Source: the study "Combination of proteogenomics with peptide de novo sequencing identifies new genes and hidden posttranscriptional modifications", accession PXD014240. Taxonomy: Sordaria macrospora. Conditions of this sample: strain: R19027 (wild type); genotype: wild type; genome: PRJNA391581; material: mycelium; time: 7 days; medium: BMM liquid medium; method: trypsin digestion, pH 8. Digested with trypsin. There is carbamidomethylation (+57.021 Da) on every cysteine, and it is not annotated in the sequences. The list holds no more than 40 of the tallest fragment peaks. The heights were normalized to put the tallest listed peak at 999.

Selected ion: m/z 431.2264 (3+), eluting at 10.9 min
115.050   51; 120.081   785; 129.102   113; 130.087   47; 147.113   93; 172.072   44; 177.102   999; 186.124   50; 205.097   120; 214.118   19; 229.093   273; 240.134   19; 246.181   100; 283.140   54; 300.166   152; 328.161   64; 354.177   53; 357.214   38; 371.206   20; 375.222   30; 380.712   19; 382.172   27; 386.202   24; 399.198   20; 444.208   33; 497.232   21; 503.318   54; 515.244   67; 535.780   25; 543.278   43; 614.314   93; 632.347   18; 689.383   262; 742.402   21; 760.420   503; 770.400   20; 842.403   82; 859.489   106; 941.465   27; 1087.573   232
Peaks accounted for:
  147.113 y1 +K
  246.181 y2 +V
  375.222 y3 +E
  503.318 y4 +K
  689.383 y6 +GE
  760.420 y7 +A
  380.712 y7²⁺
  859.489 y8 +V
  1087.573 y11 +GGN
  205.097 b2 +GF
  129.102 y1-H2O
  130.087 y1-NH3
  357.214 y3-H2O
  742.402 y7-H2O
  535.780 y11-NH3²⁺
  177.102 a2
  115.050 internal-GG
  172.072 internal-GN
  186.124 internal-NV-CO
  214.118 internal-NV
  229.093 internal-GGN
  328.161 internal-GGNV
  386.202 internal-AGEK
  444.208 internal-GEKE
  120.081 F immonium
Top candidate: GFGGNVAGEKEVK
ID confidence: very high, 99%
PTMs: none | Molecular formula: C56H90N16O19 | Protein: 5-oxoprolinase (SMACR_03136, A0A8S8ZXX1) | Residues: 1149-1161 | Peptide ends: one end was not made by the enzyme | Order not fixed by the main ion series: G1-F2, G3-N5, G8-E9